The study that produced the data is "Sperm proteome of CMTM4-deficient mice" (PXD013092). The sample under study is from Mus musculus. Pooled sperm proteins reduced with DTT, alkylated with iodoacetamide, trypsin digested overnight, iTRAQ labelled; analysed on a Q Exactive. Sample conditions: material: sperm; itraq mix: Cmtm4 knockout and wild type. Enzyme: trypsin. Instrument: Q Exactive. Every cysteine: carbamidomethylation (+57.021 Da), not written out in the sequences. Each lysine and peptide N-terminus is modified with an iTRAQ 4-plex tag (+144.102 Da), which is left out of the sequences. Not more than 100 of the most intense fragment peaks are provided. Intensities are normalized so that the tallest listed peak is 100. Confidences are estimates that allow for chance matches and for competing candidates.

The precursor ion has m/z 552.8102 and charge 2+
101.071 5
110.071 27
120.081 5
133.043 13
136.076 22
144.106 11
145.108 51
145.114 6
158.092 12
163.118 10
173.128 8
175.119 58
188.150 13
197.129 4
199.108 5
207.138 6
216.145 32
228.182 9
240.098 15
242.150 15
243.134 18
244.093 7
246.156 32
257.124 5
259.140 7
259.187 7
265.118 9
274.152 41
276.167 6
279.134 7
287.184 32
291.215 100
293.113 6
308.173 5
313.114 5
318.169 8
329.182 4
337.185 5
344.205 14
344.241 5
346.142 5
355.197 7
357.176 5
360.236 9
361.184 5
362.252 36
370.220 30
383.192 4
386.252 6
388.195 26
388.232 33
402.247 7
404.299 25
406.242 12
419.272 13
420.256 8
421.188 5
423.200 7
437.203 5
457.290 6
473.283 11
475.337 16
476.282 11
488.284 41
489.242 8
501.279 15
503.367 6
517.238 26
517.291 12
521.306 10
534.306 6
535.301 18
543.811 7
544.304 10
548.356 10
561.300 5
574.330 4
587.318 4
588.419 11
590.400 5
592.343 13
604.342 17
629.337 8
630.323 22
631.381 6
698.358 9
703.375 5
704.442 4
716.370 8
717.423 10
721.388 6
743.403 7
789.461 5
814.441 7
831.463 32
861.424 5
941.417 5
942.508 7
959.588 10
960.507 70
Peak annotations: 175.119 (y1); 276.167 (y2); 476.282 (y4); 604.342 (y5); 717.423 (y6); 831.463 (y7); 274.152 (b1); 388.195 (b2); 501.279 (b3); 629.337 (b4); 716.370 (b5); 158.092 (y1-NH3); 259.140 (y2-NH3); 587.318 (y5-NH3); 814.441 (y7-NH3); 698.358 (b5-H2O); 246.156 (a1); 473.283 (a3); 329.182 (internal-LQS); 101.071 (imm. Q); 145.108 (tag ion)
What it could be:
  ENLQSITR [0.99]
Mods: only the fixed ones
Chemical formula: C43[13C]3H81N14[15N]O16
Calculated mass: 1103.6057 Da
Precursor error: +0.2 ppm
Share of listed intensity explained: 27%
Bond coverage: 7 of 7
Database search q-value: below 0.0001
Taxon: Mus musculus
Measured neutral mass: 1103.606 Da